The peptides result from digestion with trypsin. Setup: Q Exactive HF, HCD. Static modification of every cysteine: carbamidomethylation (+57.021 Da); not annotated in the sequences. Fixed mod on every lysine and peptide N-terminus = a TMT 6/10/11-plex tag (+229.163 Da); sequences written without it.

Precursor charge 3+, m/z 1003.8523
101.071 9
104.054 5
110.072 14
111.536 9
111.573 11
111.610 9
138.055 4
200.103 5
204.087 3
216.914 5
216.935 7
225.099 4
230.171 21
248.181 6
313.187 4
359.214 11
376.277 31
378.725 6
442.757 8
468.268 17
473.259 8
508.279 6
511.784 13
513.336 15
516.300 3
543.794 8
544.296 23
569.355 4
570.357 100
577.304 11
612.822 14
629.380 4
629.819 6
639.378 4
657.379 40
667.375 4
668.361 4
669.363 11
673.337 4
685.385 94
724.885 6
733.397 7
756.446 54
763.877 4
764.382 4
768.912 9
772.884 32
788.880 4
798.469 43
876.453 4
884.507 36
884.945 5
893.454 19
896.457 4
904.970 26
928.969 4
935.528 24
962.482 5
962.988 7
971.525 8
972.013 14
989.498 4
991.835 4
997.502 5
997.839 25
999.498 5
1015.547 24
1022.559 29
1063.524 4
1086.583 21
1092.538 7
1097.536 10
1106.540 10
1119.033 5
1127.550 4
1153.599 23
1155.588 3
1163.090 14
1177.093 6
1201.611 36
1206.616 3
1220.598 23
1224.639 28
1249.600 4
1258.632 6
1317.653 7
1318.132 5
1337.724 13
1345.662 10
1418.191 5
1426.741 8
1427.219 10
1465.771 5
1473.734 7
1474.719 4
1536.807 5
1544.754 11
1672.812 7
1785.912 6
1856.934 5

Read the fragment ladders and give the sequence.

In neutral form, the 3+ precursor at m/z 1003.8523 has a mass of 3008.535 Da.

From a start of water plus a proton (19.018), the y ions read from the C-terminal end:
y1 376.277: +357.259 = K(+229.16)
y2 513.336: +137.059 = H
y3 570.357: +57.021 = G
y4 685.385: +115.028 = tentatively D
y5 798.469: +113.084 = L/I
y6 935.528: +137.059 = H
y7 1022.559: +87.031 = S
y8 1153.599: +131.040 = M
y9 1224.639: +71.040 = A
y10 1337.724: +113.085 = L/I
y11 1465.771: +128.047 = Q
y12 1536.807: +71.036 = A
How far from the last y ion to MH+? 1472.74 = an open gap

Starting from a proton (1.007), the b series reads from the N-terminus:
b1 359.214: +358.207 = E with the terminal +229.16
b2 473.259: +114.045 = N
b3 544.296: +71.037 = A
b4 657.379: +113.083 = L/I
b5 756.446: +99.067 = V
b6 884.507: +128.061 = Q
b7 1015.547: +131.040 = M
b8 1086.583: +71.036 = A
b9 1201.611: +115.028 = D
b10 1258.632: +57.021 = G
b11 1345.662: +87.030 = S
b12 1473.734: +128.072 = Q
b13 1544.754: +71.020 = A
b14 1672.812: +128.058 = Q
b15 1785.912: +113.100 = L/I
b16 1856.934: +71.022 = A

Putting the steps together: ENALVQMADGSQAQLAMSHL<115.028>GHK. This is not a full sequence. Each L may be isoleucine.

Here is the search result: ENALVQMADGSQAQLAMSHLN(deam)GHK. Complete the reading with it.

115.028 Da is N(deam), whose residues add up to 115.027.
The whole peptide comes to 3008.521 Da, against 3008.535 measured.

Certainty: 99%
Ion assignments: 570.357 y(3) | 685.385 y(4) | 756.446 b(5) | 798.469 y(5) | 657.379 b(4) | 884.507 b(6) | 1201.611 b(9) | 376.277 y(1) | 1022.559 y(7) | 1224.639 y(9) | 904.970 y(15)++ | 997.839 precursor-H2O+++ | 1015.547 b(7) | 935.528 y(6) | 1220.598 b(21)++ | 1153.599 y(8) | 544.296 b(3) | 230.171 cleaved tag | 1086.583 b(8) | 468.268 y(6)++ | 513.336 y(2) | 612.822 y(9)++ | 1163.090 b(20)++ | 110.072 immonium H | 511.784 y(7)++ | 1337.724 y(10) | 669.363 y(10)++ | 1544.754 b(13) | 577.304 y(8)++ | 359.214 b(1) | 1345.662 b(11) | 1106.540 b(19)++ | 1097.536 b(19)-H2O++ | 768.912 y(12)++ | 101.071 immonium Q | 473.259 b(2) | 962.988 y(16)++ isotope | 1473.734 b(12) | 1672.812 b(14) | 733.397 y(11)++ | 1258.632 b(10) | 1177.093 y(20)++ | 1785.912 b(15) | 724.885 y(11)-NH3++ | 962.482 y(16)++ | 1856.934 b(16) | 200.103 internal QA | 104.054 immonium M | 1119.033 y(19)-NH3++ | 1536.807 y(12) | 1465.771 y(11) | 313.187 internal AQL | 667.375 y(4)-H2O | 1127.550 y(19)++ | 225.099 internal SH | 876.453 y(14)++ | 629.380 a(4) | 668.361 y(4)-NH3 | 896.457 y(15)-NH3++ | 1063.524 y(18)++ | 989.498 y(17)-NH3++ | 516.300 a(3) | 1206.616 y(9)-H2O